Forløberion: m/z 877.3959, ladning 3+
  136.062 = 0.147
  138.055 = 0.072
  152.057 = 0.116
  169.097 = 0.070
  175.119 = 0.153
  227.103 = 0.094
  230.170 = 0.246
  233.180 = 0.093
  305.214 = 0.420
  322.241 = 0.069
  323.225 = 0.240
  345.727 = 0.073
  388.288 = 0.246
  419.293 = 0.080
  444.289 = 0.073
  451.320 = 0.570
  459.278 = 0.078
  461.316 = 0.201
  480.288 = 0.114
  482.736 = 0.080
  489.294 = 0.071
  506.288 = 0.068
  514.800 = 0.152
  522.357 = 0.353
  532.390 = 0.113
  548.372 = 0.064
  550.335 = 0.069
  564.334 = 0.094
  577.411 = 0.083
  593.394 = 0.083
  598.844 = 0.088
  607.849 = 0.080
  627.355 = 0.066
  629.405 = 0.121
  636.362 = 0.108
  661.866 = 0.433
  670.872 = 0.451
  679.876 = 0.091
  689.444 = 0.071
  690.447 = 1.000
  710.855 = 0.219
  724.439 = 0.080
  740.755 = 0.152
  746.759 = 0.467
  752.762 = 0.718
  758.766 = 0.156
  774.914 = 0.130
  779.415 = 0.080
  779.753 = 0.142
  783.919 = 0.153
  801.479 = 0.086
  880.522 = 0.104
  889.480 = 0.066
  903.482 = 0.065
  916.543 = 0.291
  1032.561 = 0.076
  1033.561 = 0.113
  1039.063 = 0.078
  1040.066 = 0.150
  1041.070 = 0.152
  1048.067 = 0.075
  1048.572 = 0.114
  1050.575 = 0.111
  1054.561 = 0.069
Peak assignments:
305.21  whole tag
345.73  y_4++
451.32  y_1
461.32  b_1
480.29  b_6-H3PO4++
522.36  y_2
532.39  a_2
593.39  y_3
629.41  b_3-H3PO4
690.45  y_4
801.48  y_5-H2O
916.54  y_6
Putative IDs:
  [TMTpro]-RVS[Phospho]SSRS[Phospho]VS[Phospho]GS[Phospho]PEPAAK[TMTpro], speculative, 30%
  [TMTpro]-RVSSS[Phospho]RS[Phospho]VS[Phospho]GS[Phospho]PEPAAK[TMTpro], speculative, 15%
  [TMTpro]-RVSS[Phospho]SRS[Phospho]VS[Phospho]GS[Phospho]PEPAAK[TMTpro], speculative, 15%
Same sequence; the site is what is uncertain.
Measured neutral mass: 2629.166 Da

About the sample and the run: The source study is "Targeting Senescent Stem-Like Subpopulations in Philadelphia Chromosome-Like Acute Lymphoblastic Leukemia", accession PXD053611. The sample was obtained from Mus musculus. Experimental condition: run type: fraction series; material: leukemia cells from xenograft; health: CRLF2-rearranged Ph-like B-cell acute lymphoblastic leukemia; treatment: ruxolitinib in vivo; extract: TiO2 phosphopeptide enrichment; mixed channels: ruxolitinib 0, 3, 7, 28, 56 days in two xenograft models; fraction: 14. enzyme=trypsin. Instrument and fragmentation method: Q Exactive HF, HCD.